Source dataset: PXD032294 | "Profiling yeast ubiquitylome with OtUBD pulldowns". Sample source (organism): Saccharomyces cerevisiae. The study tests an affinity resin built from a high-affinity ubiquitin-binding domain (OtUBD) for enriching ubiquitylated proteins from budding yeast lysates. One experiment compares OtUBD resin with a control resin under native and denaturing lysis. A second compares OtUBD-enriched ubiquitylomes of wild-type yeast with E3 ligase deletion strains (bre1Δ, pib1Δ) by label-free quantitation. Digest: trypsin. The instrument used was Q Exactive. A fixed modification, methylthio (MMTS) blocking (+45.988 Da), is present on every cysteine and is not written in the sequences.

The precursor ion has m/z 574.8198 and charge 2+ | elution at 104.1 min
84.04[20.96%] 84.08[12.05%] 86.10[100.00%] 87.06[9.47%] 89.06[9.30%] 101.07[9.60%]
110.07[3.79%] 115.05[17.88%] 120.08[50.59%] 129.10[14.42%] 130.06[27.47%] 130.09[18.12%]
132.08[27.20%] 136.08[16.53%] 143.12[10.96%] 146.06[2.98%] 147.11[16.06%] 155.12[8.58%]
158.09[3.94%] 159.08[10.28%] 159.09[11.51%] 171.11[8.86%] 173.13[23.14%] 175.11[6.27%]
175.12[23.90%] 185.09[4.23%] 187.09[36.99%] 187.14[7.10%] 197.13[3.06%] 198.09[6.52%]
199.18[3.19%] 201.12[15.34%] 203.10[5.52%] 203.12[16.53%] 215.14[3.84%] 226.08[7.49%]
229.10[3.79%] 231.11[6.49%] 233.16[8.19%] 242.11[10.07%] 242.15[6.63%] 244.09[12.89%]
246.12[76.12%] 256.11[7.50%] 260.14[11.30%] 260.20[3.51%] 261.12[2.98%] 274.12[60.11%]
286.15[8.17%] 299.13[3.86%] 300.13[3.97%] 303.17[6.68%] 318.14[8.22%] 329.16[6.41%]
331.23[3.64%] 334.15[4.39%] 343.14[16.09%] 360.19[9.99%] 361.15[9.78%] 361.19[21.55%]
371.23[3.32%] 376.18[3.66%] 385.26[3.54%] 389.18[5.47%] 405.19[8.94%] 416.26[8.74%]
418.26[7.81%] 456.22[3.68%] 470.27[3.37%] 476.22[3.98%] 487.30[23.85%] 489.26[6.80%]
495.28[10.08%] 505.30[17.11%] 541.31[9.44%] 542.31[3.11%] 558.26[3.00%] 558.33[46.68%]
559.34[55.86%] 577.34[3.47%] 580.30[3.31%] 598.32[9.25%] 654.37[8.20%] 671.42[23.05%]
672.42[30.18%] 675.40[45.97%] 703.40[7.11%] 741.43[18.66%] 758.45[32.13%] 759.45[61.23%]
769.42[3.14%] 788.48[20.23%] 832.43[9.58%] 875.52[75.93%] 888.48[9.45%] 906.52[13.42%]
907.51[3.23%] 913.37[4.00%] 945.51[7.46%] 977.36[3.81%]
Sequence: SWSIVASSAIK
How sure: 99%
Calculated mass: 1147.6237 Da
Backbone bonds with an ion: 8 of 10
Order not shown by the fragments: S1-W2, V5-A6
Marked peaks:
147.11,y1
260.20,y2
331.23,y3
418.26,y4
505.30,y5
675.40,y7
788.48,y8
875.52,y9
274.12,b2
361.15,b3
129.10,y1-H2O
130.09,y1-NH3
256.11,b2-H2O
343.14,b3-H2O
456.22,b4-H2O
246.12,a2
84.08,Imm-K-NH3
86.10,Imm-L/I
159.09,Imm-W